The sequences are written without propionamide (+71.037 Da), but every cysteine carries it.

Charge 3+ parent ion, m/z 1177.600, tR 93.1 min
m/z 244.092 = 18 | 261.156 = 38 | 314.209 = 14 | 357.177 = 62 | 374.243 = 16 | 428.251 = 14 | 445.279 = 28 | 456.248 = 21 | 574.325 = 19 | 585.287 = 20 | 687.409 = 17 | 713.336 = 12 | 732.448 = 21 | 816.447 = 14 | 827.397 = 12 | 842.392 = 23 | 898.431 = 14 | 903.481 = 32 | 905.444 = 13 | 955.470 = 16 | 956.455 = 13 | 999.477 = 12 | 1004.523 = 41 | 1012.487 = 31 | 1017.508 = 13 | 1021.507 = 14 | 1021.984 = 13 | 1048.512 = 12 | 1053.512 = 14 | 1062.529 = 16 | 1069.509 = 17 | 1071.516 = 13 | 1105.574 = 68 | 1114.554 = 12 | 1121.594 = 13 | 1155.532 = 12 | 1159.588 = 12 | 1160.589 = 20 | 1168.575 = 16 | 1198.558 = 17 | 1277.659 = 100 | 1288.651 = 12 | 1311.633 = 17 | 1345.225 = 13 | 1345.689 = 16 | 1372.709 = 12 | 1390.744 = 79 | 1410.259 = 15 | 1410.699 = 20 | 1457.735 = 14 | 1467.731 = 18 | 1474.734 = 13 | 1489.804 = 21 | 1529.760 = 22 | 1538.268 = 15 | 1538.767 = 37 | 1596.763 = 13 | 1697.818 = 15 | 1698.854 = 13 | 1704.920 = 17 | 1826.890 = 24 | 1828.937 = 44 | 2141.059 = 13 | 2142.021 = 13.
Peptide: LDQVEQELNELRETEGGTVLTATTSELEAINK, probability 99%
PTMs: none; Chemical formula: C148H248N40O59; Theoretical neutral mass: 3529.7635 Da; Matched intensity: 73%; Cleavages seen: 25 of 31; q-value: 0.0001; Organism: Homo sapiens; Stretches of unproven order: L1-Q3, G16-T18, T21-A22, N31-K32
Ions assigned:
ion	m/z
y12	1277.659
y13	1390.744
y10	1105.574
b3	357.177
y9	1004.523
y2	261.156
y28^2 M+1	1538.767
y8	903.481
b18-H2O^2	1012.487
y4	445.279
b15	1826.890
b7	842.392
y28-NH3^2	1529.760
b4	456.248
y14	1489.804
b5	585.287
y5	574.325
b12	1467.731
internal DQ	244.092
b10	1198.558
b11	1311.633
y6	687.409
y17	1704.920
b9	1069.509
b19-NH3^2	1062.529
b8	955.470
y3	374.243
b14	1697.818
y28^2	1538.268
y4-NH3	428.251
b18^2	1021.507
y7	816.447
internal TVL	314.209
b19	2141.059
b13	1596.763
b15-NH3^2	905.444
y11-NH3	1159.588
b6	713.336
y24^2	1288.651
y13-H2O	1372.709

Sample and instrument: The sample material stems from Homo sapiens. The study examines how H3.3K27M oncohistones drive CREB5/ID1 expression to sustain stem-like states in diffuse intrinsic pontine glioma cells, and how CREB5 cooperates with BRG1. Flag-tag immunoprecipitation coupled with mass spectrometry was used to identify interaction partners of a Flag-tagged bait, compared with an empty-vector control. The sample: material: anti-Flag immunoprecipitate from whole-cell lysate; extract: Flag affinity pull-down, SDS-PAGE gel bands. The protease here was trypsin. The instrument was Q Exactive HF, and the fragmentation method was HCD.